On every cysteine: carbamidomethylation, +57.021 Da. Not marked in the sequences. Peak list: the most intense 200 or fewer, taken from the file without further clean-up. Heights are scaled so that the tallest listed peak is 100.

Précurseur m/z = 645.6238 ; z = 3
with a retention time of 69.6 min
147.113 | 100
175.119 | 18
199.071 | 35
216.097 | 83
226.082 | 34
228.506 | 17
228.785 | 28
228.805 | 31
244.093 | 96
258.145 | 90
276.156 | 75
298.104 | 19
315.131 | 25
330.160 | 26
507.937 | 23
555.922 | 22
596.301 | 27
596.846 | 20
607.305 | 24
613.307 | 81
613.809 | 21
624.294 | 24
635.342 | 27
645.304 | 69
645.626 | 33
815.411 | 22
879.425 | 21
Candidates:
1. NEAKKS(+79.97)FGNDEM(+15.99)LVEK | 90%
Calculated monoisotopic mass: 1933.8493 Da | Explained intensity: 58% | Bonds covered: 5 of 15 | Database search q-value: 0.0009 | Taxon: Caenorhabditis elegans | Precursor neutral mass: 1933.850 Da
Annotation: 147.11 is y1, 216.10 is a2, 226.08 is b2-H2O, 244.09 is b2, 258.15 is y2-H2O, 276.16 is y2, 298.10 is b3-NH3, 315.13 is b3, 624.29 is parent-CH4SO(3+), 635.34 is y5, 645.63 is parent(3+), 815.41 is y7-CH4SO

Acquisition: The sample was taken from Caenorhabditis elegans. Sample details: material: whole animals, neuronal proteins labelled by TurboID; genotype: pan-neuronal pkc-1(A160E) gain of function; pan-neuronal TurboID; time: young adult; extract: streptavidin-enriched proteins, phosphopeptides. Digested with trypsin. The peptide ions were fragmented by HCD; the mass spectrometer was Q Exactive HF.